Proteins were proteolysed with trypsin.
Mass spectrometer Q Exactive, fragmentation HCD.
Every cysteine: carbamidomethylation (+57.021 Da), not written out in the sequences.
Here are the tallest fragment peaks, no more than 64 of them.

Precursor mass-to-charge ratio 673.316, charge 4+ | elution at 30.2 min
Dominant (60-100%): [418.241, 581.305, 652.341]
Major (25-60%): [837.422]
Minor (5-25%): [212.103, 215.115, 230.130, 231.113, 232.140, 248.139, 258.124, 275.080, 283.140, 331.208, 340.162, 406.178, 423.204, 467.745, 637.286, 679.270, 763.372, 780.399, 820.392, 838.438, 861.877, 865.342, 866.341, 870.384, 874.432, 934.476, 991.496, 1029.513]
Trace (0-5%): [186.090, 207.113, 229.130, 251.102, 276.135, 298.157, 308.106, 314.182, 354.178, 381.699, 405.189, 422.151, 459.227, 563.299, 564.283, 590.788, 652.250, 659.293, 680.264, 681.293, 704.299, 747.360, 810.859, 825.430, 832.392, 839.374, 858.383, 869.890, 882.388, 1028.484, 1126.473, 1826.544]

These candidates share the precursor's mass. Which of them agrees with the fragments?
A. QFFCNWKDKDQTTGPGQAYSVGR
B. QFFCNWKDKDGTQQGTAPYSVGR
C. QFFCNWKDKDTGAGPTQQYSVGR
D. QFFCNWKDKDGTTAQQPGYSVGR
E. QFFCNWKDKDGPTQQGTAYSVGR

Choice A (QFFCNWKDKDQTTGPGQAYSVGR). Matched b and y ions stand at 14 for A, 8 for B, 9 for C, 9 for D and 9 for E.

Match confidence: 99%
Assignments:
212.103 int. GPG
215.115 y2-NH3
232.140 y2
248.139 a2
251.102 int. YS
258.124 b2-H2O
275.080 int. CN
276.135 b2
283.140 int. PGQ
308.106 int. FC
314.182 y3-NH3
331.208 y3
340.162 int. GPGQ
354.178 int. PGQA
381.699 y7-H2O++
405.189 b3-H2O
406.178 b3-NH3
418.241 y4
422.151 int. FCN
423.204 b3
459.227 y9-NH3++
467.745 y9++
563.299 y5-H2O
564.283 y5-NH3
581.305 y5
652.341 y6
679.270 b5-H2O
763.372 y7-NH3
780.399 y7
820.392 y8-NH3
837.422 y8
839.374 b22+++
865.342 b6-H2O
869.890 b14-H2O++
870.384 b14-NH3++
934.476 y9
991.496 y10
1126.473 b8